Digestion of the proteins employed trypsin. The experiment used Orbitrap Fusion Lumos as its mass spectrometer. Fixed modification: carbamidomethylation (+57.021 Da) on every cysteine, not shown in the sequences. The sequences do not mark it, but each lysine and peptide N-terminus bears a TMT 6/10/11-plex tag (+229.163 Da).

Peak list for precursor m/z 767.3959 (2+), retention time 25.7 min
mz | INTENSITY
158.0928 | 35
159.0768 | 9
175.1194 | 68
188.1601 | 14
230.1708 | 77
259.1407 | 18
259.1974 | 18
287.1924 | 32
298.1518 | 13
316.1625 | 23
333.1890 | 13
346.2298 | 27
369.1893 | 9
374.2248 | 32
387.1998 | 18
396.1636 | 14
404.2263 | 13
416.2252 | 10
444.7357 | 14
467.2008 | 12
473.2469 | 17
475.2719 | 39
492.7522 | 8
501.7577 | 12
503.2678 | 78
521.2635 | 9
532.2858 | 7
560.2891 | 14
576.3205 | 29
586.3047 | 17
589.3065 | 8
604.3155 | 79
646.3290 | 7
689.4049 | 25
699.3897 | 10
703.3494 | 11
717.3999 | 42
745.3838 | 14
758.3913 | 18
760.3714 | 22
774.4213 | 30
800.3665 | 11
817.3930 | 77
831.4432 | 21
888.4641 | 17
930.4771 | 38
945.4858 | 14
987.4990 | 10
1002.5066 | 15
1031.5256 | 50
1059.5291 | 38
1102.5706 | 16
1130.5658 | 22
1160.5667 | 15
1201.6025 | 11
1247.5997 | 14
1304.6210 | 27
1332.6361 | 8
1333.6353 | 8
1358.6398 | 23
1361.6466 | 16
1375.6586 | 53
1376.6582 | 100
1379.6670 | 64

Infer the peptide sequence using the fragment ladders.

With m/z 767.3959 and charge 2+, the precursor has a neutral mass of 1532.777 Da.

y ladder as read from the C-terminus, with water plus a proton (19.018) as the base:
y1 175.1194: +156.1016 = R
y3 333.1890: +158.0696 = a mass that would fit A + S, or G + T
y4 404.2263: +71.0373 = A
y(n) 532.2858: +128.0595 = a mass that would fit Q, or A + G
y(n) 589.3065: +57.0207 = G
y(n) 646.3290: +57.0225 = G
y(n) 703.3494: +57.0204 = G
y(n) 760.3714: +57.0220 = G
y(n) 817.3930: +57.0216 = G
y(n) 930.4771: +113.0841 = L/I
y(n) 1031.5256: +101.0485 = T
y(n) 1160.5667: +129.0411 = E
y(n) 1247.5997: +87.0330 = S
MH+ exceeds the last y ion by 286.18, corresponding to G with the terminal +229.16

Series: b; read from: N-terminus; start: a proton (1.007):
b1 287.1924: +286.1851 = G with the terminal +229.16
b2 374.2248: +87.0324 = S
b3 503.2678: +129.0430 = E
b4 604.3155: +101.0477 = T
b5 717.3999: +113.0844 = L/I
b6 774.4213: +57.0214 = G
b7 831.4432: +57.0219 = G
b8 888.4641: +57.0209 = G
b9 945.4858: +57.0217 = G
b10 1002.5066: +57.0208 = G
b11 1059.5291: +57.0225 = G
b12 1130.5658: +71.0367 = A
b13 1201.6025: +71.0367 = A
Mass difference, last b ion to MH+ minus H2O: 314.17 = residues left unassigned

Partial sequence: GSETLGGGGGGAA[gap 158.0696]R. L = Leu or Ile.

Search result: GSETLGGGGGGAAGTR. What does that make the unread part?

158.0696: GT, 158.069 by calculation
Whole peptide: calculated 1532.775 Da, measured 1532.777.

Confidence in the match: 0.99
Ions assigned: 604.3155: b4, 503.2678: b3, 817.3930: y11, 230.1708: intact tag, 175.1194: y1, 1031.5256: y13, 717.3999: b5, 475.2719: a3, 930.4771: y12, 1059.5291: b11, 158.0928: y1-NH3, 374.2248: b2, 287.1924: b1, 774.4213: b6, 576.3205: a4, 346.2298: a2, 689.4049: a5, 316.1625: y3-NH3, 1130.5658: b12, 760.3714: y10, 831.4432: b7, 758.3913: precursor-H2O 2+, 387.1998: y4-NH3, 259.1974: a1, 259.1407: y2-NH3, 586.3047: b4-H2O, 888.4641: b8, 1102.5706: a12, 1002.5066: b10, 1160.5667: y14, 945.4858: b9, 1247.5997: y15, 333.1890: y3, 404.2263: y4, 703.3494: y9, 1201.6025: b13, 800.3665: y11-NH3, 699.3897: b5-H2O, 159.0768: int GT, 589.3065: y7, 646.3290: y8, 532.2858: y6